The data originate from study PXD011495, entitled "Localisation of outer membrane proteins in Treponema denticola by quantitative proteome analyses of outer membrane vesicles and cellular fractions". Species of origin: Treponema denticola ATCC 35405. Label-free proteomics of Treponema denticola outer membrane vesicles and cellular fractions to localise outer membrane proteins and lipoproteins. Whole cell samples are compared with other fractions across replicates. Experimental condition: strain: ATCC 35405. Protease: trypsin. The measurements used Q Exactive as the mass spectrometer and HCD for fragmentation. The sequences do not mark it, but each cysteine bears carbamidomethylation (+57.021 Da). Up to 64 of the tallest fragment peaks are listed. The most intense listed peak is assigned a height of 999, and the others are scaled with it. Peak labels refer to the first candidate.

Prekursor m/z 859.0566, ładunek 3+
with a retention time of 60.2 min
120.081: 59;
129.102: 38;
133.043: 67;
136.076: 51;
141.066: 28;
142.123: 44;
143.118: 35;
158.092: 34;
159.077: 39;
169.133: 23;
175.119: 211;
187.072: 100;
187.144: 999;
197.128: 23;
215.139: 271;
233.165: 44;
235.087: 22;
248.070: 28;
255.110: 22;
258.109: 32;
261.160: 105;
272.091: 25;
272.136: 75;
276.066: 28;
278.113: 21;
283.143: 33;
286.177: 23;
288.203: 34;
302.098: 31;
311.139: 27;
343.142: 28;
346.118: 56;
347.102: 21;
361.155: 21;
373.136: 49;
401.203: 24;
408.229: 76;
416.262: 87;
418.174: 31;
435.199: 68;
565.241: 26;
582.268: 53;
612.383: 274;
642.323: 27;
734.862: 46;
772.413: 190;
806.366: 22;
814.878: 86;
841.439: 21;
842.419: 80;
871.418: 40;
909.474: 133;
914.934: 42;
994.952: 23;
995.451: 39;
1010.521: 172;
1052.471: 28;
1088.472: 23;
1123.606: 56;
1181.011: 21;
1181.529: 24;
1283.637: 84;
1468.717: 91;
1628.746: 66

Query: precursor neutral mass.
A neutral mass of 2574.148 Da follows from (m/z − 1.00728) × 3.

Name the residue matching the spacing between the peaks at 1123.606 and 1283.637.
The gap amounts to 160.031; the matching residue is cysteine (C) with carbamidomethylation at residue mass 160.031.

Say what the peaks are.
133.043: C(cam) immonium | 158.092: y_1-NH3 | 159.077: internal AD-CO | 175.119: y_1 | 187.072: internal AD | 187.144: a_2 | 197.128: b_2-H2O | 215.139: b_2 | 248.070: internal CS | 258.109: internal ADA | 276.066: internal DC | 286.177: b_3 | 288.203: y_2 | 302.098: internal DAD | 343.142: internal CSL-H2O | 346.118: internal CGQ | 347.102: internal ADC | 361.155: internal CSL | 373.136: internal ADAD | 401.203: b_4 | 416.262: y_4 | 418.174: internal SLCG | 612.383: y_6 | 642.323: y_11(2+) | 734.862: y_13(2+) | 772.413: y_7 | 806.366: y_14-NH3(2+) | 814.878: y_14(2+) | 871.418: y_15(2+) | 909.474: y_8 | 914.934: y_16(2+) | 994.952: y_17(2+) | 995.451: y_17(2+) 13C | 1010.521: y_9 | 1052.471: y_18(2+) | 1123.606: y_10 | 1181.011: y_21(2+) | 1283.637: y_11 | 1468.717: y_13 | 1628.746: y_14

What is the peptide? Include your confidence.
TIADADCSLCGQCITHCPVGALR
Estimated confidence: 0.99
Alternative assignments: -

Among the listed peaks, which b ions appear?
b2, b3 and b4.

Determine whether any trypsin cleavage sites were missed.
No site was missed.